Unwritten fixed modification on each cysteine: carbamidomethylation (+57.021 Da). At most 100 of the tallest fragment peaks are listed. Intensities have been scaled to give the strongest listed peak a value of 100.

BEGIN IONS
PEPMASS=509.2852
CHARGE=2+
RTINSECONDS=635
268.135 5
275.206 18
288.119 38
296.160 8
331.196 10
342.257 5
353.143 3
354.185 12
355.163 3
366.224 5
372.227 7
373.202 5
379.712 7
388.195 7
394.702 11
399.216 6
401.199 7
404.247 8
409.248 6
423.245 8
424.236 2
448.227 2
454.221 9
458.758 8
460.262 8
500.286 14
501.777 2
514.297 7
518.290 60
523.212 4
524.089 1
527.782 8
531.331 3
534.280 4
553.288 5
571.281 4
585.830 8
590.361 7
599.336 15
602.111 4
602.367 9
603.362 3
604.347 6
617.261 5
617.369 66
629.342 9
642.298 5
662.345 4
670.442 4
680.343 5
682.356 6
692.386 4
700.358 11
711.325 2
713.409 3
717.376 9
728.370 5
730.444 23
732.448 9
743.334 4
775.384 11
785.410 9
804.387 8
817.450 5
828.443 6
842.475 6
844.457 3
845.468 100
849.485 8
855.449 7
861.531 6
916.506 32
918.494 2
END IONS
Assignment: TADLVNEKK
Confidence: 0.99
Next best: none found
Mods: none
Molecular formula: C43H76N12O16
Precursor error: +5.5 ppm
Explained intensity: 50%
Cleavages seen: 7 of 8
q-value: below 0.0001
Protein: DNA gyrase subunit A (gyrA, A0A1J7BSC7)
Position in protein: 274-282
Fragment ions: 275.206 [y2], 288.119 [b3], 401.199 [b4], 404.247 [y3], 423.245 [y7^2], 458.758 [y8^2], 518.290 [y4], 617.369 [y5], 713.409 [y6-NH3], 730.444 [y6], 828.443 [y7-NH3], 845.468 [y7], 916.506 [y8]

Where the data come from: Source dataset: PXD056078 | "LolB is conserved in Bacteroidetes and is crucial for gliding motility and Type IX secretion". The sample was sourced from Flavobacterium johnsoniae. Cleavage enzyme: trypsin. Run on timsTOF Pro.